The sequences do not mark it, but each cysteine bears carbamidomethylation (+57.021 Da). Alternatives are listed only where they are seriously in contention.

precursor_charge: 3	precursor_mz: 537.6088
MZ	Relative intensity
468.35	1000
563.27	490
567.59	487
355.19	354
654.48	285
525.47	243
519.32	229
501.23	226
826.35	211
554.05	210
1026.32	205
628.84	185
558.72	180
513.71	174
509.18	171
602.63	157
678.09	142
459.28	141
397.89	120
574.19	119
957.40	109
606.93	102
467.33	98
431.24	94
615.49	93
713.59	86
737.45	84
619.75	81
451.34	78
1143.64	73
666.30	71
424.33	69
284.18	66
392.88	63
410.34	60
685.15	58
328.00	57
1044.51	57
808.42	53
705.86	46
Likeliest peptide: ESFLDYAMSVIVAR(+10.01), probability 90%
Modified residues: a heavy SILAC label on R14 | Error: -0.2 ppm | Bonds covered: 5 of 13
Peak assignments: {"y5^2": 284.18, "y6^2": 328.00, "y3": 355.19, "y4-NH3": 451.34, "b4-H2O": 459.28, "y4": 468.35, "b9-H2O^2": 513.71, "b10-H2O^2": 563.27, "y5 or y10^2": 567.59, "b5-H2O": 574.19, "y11-H2O^2": 615.49, "b11-H2O^2": 619.75, "b11^2": 628.84, "y6": 654.48, "b7-H2O": 808.42, "b7": 826.35, "b8": 957.40, "b9": 1044.51, "b10": 1143.64}

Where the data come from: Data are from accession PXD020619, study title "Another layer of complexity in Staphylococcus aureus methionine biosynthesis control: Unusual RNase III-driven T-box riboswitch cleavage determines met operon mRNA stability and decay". Sample origin: Staphylococcus aureus subsp. aureus str. Newman. Enzyme used for proteolysis: trypsin. Low-resolution MS/MS; allow 0.5 m/z on fragment masses.